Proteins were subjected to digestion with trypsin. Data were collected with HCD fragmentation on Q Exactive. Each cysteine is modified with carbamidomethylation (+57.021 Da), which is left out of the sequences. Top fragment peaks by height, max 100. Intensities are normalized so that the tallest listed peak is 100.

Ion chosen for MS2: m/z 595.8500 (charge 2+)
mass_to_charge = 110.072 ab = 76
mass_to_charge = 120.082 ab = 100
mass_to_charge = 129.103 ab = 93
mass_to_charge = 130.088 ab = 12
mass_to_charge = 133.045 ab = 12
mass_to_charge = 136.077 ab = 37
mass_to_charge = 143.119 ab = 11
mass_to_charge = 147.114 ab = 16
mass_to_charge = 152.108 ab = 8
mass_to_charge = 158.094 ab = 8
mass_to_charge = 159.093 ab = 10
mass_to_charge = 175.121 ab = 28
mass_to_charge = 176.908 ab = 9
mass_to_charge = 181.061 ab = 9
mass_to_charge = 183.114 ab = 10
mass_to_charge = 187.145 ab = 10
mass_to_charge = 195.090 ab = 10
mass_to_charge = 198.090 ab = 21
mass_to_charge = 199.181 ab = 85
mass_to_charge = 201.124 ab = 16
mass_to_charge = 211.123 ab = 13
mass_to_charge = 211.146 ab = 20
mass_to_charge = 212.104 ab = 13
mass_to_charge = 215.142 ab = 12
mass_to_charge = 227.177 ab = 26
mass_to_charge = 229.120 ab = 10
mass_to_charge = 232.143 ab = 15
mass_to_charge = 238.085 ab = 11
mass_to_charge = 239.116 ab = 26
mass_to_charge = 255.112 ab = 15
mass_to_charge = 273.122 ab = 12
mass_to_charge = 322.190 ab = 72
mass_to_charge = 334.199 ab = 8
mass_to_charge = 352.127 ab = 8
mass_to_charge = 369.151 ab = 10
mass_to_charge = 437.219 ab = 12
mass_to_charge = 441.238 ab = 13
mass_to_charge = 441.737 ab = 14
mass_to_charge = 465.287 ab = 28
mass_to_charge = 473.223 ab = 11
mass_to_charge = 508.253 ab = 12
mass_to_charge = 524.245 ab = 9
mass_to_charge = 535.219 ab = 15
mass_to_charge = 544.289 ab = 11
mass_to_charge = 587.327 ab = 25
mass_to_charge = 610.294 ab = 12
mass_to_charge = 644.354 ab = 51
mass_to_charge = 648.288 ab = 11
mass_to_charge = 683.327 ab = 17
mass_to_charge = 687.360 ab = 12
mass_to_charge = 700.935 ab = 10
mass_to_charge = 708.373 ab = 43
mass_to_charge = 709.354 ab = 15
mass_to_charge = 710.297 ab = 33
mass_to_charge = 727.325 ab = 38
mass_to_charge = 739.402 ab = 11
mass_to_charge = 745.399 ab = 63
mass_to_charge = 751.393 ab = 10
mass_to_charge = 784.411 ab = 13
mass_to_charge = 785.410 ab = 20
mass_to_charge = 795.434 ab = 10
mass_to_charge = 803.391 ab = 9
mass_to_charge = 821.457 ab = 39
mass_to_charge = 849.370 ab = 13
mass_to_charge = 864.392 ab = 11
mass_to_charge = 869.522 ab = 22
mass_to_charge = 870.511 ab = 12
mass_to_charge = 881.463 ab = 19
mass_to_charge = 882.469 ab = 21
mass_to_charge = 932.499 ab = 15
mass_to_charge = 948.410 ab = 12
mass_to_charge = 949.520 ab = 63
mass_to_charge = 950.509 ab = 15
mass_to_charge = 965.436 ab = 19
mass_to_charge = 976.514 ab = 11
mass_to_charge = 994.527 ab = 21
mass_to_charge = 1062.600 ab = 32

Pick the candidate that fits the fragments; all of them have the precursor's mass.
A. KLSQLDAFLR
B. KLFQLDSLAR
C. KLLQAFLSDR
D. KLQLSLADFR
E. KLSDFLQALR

(D)

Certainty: near certain, 99%
Labelled peaks: 175.121 = y1, 322.190 = y2, 437.219 = y3, 508.253 = y4, 708.373 = y6, 821.457 = y7, 949.520 = y8, 1062.600 = y9, 869.522 = b8, 158.094 = y1-NH3, 932.499 = y8-NH3, 120.082 = immonium F